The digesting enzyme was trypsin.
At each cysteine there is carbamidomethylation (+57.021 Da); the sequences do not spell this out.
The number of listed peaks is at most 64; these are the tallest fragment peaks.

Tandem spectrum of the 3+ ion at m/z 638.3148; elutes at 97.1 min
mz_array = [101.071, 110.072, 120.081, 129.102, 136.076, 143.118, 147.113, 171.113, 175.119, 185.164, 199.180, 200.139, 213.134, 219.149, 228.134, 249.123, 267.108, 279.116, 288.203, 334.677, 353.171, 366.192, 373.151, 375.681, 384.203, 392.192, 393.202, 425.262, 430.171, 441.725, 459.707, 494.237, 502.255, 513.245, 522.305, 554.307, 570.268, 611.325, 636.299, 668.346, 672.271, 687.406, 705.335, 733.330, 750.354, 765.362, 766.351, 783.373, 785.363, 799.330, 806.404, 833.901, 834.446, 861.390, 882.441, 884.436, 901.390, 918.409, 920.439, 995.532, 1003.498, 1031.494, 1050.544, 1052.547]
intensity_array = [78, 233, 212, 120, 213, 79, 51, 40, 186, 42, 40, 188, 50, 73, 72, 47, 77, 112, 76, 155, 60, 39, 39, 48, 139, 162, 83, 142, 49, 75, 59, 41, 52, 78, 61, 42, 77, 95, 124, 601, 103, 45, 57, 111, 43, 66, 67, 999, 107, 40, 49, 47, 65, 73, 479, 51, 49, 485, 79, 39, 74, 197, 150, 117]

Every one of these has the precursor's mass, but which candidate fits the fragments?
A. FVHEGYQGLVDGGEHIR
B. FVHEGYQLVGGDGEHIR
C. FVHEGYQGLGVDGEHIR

A
Matched fragment ions of the b and y series: 23 for A, 16 for B and 20 for C.

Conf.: confident
Peak assignments:
  101.071 immonium Q
  110.072 immonium H
  120.081 immonium F
  136.076 immonium Y
  143.118 internal-GL-CO
  171.113 internal-GL
  175.119 y1
  213.134 y3^2
  219.149 a2
  267.108 internal-HE
  288.203 y2
  334.677 y6^2
  366.192 b3-H2O
  384.203 b3
  392.192 y7^2
  425.262 y3
  441.725 y8^2
  459.707 b8^2
  513.245 b4
  554.307 y4
  570.268 b5
  611.325 y5
  668.346 y6
  705.335 a6
  733.330 b6
  766.351 y7-NH3
  783.373 y7
  833.901 y15^2
  861.390 b7
  882.441 y8
  901.390 b8-NH3
  918.409 b8
  995.532 y9
  1003.498 a9
  1031.494 b9
  1052.547 y10